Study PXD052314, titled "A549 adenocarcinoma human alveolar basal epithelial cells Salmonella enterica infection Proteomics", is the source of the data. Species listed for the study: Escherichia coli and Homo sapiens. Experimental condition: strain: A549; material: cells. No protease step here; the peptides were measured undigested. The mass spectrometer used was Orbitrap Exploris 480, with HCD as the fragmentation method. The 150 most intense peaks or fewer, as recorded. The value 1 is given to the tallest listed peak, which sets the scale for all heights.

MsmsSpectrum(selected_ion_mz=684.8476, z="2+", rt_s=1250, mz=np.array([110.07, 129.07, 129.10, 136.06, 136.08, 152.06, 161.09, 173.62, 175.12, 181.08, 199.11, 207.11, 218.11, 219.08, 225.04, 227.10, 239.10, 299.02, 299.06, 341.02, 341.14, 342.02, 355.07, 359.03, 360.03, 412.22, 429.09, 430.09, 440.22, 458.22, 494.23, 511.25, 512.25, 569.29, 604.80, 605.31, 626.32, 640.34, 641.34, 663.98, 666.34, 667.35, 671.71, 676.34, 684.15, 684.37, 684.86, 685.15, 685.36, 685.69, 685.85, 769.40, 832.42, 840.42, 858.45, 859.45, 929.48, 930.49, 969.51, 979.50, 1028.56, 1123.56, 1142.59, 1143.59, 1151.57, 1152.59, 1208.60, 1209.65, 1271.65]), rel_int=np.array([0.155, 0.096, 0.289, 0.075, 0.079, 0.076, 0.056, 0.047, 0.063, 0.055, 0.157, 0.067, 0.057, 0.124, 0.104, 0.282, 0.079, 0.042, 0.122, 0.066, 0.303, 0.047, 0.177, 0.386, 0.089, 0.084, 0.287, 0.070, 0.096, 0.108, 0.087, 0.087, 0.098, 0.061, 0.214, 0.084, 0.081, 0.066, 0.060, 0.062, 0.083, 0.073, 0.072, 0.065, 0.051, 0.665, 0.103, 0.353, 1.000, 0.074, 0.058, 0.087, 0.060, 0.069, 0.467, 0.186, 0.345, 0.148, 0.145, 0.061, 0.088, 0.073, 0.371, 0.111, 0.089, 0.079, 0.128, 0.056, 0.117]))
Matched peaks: 858.45: y10 | 1142.59: y13 | 929.48: y11 | 341.14: b3 | 227.10: b2 | 604.80: b13^2 | 859.45: y10+i | 199.11: a2 | 1208.60: b13 | 1271.65: y14 | 1143.59: y13+i | 440.22: b4 | 129.07: internal-GA | 1151.57: b12 | 1028.56: y12 | 494.23: b5-NH3 | 511.25: b5 | 412.22: a4 | 605.31: b13^2+i | 840.42: y10-H2O | 676.34: parent-NH3^2 | 979.50: b10 | 218.11: y3 | 161.09: y2
Candidate: PENVAPRSGATAGAA (confidence 99%)
Calculated monoisotopic mass: 1367.6793 Da; Explained intensity: 37%; Backbone bonds with an ion: 8 of 14; Order not fixed by the main ion series: P6-A10, T11-A12